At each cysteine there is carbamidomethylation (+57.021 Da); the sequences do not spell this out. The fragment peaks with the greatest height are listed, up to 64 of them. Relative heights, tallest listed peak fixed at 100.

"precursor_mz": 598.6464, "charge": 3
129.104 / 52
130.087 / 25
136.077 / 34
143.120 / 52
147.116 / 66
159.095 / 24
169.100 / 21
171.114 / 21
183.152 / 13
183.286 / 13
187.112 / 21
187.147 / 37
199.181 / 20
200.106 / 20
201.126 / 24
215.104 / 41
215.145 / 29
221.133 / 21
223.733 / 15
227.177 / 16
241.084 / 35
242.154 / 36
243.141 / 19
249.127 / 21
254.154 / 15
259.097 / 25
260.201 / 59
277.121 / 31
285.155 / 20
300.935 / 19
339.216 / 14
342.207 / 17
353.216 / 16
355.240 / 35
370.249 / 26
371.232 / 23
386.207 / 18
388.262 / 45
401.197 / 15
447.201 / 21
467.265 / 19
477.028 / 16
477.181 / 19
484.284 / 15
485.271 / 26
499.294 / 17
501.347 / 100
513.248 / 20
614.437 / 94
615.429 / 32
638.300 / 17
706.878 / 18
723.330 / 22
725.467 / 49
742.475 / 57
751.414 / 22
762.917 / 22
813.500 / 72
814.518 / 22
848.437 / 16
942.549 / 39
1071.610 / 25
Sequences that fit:
1. VDMTFEEEAQLLQLK - 99%
Modified residues: none; Error: +14.3 ppm; Matched intensity: 41%; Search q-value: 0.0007; Observed mass: 1792.917 Da; Order not shown by the fragments: V1-D2, M3-T4, F5-E6, E8-A9
Explained peaks: 501.347 (y_4) | 614.437 (y_5) | 147.116 (y_1) | 260.201 (y_2) | 742.475 (y_6) | 129.104 (y_1-H2O) | 725.467 (y_6-NH3) | 388.262 (y_3) | 215.104 (b_2) | 942.549 (y_8) | 370.249 (y_3-H2O) | 1071.610 (y_9) | 130.087 (y_1-NH3) | 371.232 (y_3-NH3) | 187.112 (a_2) | 447.201 (b_4)

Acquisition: The origin of the sample is Homo sapiens. The sample: strain: HK-2; material: cells; treatment: sodium oxalate. Peptides were produced with trypsin as the protease. The peptide ions were fragmented by HCD; the mass spectrometer was Q Exactive.